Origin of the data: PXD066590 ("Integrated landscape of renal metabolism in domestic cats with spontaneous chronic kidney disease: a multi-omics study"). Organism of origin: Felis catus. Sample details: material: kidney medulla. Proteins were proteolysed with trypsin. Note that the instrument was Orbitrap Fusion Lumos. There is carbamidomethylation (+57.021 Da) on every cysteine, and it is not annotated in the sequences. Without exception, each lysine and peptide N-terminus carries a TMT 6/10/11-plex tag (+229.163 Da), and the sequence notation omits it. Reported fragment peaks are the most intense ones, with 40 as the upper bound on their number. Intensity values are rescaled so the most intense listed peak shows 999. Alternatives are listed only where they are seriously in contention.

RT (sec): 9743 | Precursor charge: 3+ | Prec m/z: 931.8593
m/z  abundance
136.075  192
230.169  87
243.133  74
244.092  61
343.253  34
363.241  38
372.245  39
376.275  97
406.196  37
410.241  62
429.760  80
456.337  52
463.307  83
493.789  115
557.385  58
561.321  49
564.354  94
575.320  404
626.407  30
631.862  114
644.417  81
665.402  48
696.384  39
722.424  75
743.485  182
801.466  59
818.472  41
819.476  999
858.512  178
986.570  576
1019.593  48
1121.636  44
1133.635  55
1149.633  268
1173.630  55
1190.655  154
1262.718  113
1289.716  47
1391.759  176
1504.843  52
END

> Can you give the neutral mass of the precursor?
In daltons, 2792.556, from (m/z − 1.00728) × 3.

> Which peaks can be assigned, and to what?
376.275 (y1), 463.307 (y2), 564.354 (y3), 665.402 (y4), 722.424 (y5), 819.476 (y6), 410.241 (y6++), 1019.593 (y8), 1133.635 (y9), 1190.655 (y10), 1289.716 (y11), 343.253 (b1), 456.337 (b2), 557.385 (b3), 644.417 (b4), 743.485 (b5), 858.512 (b6), 986.570 (b7), 1149.633 (b8), 1262.718 (b9), 1391.759 (b10), 1504.843 (b11), 801.466 (y6-H2O), 1173.630 (y10-NH3), 626.407 (b4-H2O), 1121.636 (a8), 243.133 (int(LE)), 244.092 (int(DQ)), 406.196 (int(YLE)), 136.075 (immonium Y), 230.169 (intact tag)

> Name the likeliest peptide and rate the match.
ILTSVDQYLELVGNSLPGTTSK
Confidence: 99%

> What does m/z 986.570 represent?
At m/z 986.570 the ion is b7, which denotes the first 7 residues (ILTSVDQ), charge 1+.

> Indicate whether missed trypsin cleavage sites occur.
Zero.

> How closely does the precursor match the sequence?
The error is -0.6 ppm, given a calculated m/z of 931.8599.